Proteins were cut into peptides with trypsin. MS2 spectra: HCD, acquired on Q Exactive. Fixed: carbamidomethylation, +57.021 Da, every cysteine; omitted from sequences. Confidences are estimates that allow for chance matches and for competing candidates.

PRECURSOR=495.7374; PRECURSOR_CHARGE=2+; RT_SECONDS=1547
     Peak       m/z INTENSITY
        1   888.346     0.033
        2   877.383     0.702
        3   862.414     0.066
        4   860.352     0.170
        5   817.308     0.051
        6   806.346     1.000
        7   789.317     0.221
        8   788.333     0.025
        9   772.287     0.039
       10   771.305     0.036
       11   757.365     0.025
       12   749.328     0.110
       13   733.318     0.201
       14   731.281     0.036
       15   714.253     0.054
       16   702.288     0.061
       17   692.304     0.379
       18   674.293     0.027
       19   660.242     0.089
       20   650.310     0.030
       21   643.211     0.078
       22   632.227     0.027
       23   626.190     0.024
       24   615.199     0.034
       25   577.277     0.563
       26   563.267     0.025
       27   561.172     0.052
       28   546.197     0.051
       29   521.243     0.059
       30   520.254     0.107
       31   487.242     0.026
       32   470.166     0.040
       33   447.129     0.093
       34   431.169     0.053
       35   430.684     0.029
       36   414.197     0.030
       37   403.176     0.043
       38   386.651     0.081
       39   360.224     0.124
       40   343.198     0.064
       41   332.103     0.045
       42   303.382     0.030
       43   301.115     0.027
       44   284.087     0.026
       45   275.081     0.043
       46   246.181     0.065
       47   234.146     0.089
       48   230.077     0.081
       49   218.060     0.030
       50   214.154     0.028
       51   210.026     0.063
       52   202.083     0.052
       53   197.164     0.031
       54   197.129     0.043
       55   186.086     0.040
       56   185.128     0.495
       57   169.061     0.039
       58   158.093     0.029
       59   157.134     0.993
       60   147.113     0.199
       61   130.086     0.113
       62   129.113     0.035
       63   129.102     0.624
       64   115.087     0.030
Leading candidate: LANDGCNVK
ID confidence: secure, 99%
Mods: only the fixed ones | Backbone bonds with an ion: 8 of 8 | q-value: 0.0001 | Observed mass: 989.460 Da | Order taken from the database: none
Matched peaks:
y(1)-H2O: 129.102
y(1)-NH3: 130.086
y(1): 147.113
a(2): 157.134
int AN-CO: 158.093
b(2): 185.128
int AN: 186.086
int ND-CO: 202.083
int GC: 218.060
int ND: 230.077
y(2): 246.181
int CN: 275.081
int AND: 301.115
int GCN: 332.103
y(3)-NH3: 343.198
y(3): 360.224
b(4): 414.197
y(8)-NH3^2: 430.684
int GCNV: 431.169
int NDGC: 447.129
y(4): 520.254
y(5): 577.277
y(6)-H2O: 674.293
y(6): 692.304
y(7)-H2O: 788.333
y(7)-NH3: 789.317
y(7): 806.346
y(8)-NH3: 860.352
y(8): 877.383